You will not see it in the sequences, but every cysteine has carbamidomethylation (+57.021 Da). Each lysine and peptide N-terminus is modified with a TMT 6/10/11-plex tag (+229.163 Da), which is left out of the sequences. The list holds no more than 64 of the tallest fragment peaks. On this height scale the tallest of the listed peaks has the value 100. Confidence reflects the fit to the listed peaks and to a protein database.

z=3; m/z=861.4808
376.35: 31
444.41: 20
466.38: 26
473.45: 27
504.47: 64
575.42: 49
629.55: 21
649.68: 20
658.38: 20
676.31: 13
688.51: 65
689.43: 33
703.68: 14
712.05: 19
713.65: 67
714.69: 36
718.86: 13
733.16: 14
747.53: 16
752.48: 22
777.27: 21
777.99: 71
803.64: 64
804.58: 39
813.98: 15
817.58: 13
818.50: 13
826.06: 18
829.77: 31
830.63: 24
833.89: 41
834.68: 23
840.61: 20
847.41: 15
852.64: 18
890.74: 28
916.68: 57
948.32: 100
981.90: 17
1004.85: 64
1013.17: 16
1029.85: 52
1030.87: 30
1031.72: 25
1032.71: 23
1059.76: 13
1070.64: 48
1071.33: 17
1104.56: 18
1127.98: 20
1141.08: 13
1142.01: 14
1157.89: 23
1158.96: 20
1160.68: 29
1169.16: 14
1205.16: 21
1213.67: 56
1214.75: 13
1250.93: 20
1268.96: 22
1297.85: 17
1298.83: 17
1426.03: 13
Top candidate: M(+31.99)VLAAAGGVEHQQLLDLAQK
Certainty: 0.85
Could also be: none close
Chemical formula: C107[13C]8H194N28[15N]2O34S | Precursor mass error: -3.8 ppm | Cleavages seen: 13 of 19 | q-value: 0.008
Fragment assignments:
376.35 y1
504.47 y2
575.42 y3
649.68 b11 2+
688.51 y4
689.43 y4 isotope
712.05 y10 2+
713.65 b12 2+
747.53 b5
803.64 y5
804.58 y5 isotope
818.50 b6
826.06 y12 2+
833.89 b14 2+
890.74 b15 2+
916.68 y6
948.32 b16 2+
1004.85 b17 2+
1029.85 y7
1030.87 y7 isotope
1157.89 y8
1158.96 y8 isotope
1160.68 b10
1297.85 b11
1298.83 b11 isotope

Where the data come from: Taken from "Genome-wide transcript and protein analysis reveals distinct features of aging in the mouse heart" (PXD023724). The biological source of the sample is Mus musculus. enzyme=trypsin. MS/MS on Orbitrap Fusion, fragmentation by CID. The fragment scans are low resolution (about ±0.5 m/z).